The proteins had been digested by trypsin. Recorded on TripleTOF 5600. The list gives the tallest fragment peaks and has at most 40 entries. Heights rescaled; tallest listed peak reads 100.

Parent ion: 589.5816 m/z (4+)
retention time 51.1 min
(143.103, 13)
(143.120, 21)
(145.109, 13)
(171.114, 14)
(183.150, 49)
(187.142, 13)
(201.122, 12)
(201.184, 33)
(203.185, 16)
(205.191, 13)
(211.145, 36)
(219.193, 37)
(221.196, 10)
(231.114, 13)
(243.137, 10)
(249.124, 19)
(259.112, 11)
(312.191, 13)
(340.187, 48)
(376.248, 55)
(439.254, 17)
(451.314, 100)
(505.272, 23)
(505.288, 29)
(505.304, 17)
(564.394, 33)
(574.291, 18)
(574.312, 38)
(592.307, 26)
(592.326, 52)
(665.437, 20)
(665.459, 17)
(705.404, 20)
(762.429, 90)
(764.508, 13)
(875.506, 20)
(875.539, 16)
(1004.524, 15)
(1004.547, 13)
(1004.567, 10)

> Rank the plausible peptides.
* [+304.2054]-AESLGIEFTPLEVTLK[+304.2054] (prob. 0.99)

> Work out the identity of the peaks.
201.122 = int. SL, 249.124 = int. FT, 312.191 = int. TPL, 376.248 = b1, 439.254 = int. PLEV, 451.314 = y1, 505.288 = b2, 564.394 = y2, 574.312 = b3-H2O, 592.326 = b3, 665.459 = y3, 705.404 = b4, 762.429 = b5, 764.508 = y4, 875.506 = b6, 875.539 = y5-H2O, 1004.547 = b7

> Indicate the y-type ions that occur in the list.
y1, y2, y3 and y4.

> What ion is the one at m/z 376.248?
Identity of m/z 376.248: b1 - the first residue (A), charge 1+.

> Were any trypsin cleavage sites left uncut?
None.

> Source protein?
NAD-dependent epimerase/dehydratase domain-containing protein (Ahy_B03g067633, A0A445A7F8), residues 366 to 381 (other genes whose proteins hold it: 1).